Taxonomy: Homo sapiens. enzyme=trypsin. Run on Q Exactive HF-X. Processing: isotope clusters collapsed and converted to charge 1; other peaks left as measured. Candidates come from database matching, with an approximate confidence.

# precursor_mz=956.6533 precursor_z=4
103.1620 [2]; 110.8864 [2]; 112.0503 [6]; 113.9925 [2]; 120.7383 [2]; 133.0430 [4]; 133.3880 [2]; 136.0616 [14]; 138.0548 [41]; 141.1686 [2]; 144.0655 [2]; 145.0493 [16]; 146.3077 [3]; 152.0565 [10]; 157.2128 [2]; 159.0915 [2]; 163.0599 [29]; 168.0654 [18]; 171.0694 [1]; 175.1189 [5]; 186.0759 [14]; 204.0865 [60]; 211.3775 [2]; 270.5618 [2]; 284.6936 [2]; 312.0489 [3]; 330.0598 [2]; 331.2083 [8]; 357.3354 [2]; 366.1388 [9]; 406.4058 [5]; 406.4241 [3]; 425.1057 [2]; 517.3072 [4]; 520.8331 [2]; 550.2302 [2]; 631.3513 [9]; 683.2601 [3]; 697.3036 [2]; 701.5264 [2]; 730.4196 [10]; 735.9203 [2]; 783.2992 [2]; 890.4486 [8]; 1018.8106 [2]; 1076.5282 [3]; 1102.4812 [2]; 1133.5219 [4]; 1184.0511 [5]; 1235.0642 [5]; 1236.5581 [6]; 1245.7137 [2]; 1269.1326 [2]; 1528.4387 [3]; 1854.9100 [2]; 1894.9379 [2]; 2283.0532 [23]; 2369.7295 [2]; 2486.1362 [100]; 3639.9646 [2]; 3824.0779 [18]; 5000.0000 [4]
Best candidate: [TMT6plex]-QC[Carbamidomethyl]N[Glycan:HexNAc2Hex7]QTSVC[Carbamidomethyl]WC[Carbamidomethyl]VNSVGVR
Confidence: good
Monoisotopic mass: 3822.5842 Da | Precursor mass error: -0.0 ppm | Source protein: Tumor-associated calcium signal transducer 2 (TACSTD2, P09758) | Protein's organism: Homo sapiens | Order not shown by the fragments: Q1-V7, S13-V14, G15-V16
Interpreted peaks: {"imm C(cam)": 133.04, "HexNAc fragment": 138.05, "HexNAc fragment": 144.07, "imm W": 159.09, "HexNAc-2H2O": 168.07, "y1": 175.12, "HexNAc-H2O": 186.08, "HexNAc": 204.09, "y3": 331.21, "HexHexNAc": 366.14, "y5": 517.31, "y6": 631.35, "y7": 730.42, "y8": 890.45, "y9": 1076.53, "y10": 1236.56, "Y0": 2283.05, "Y1": 2486.14}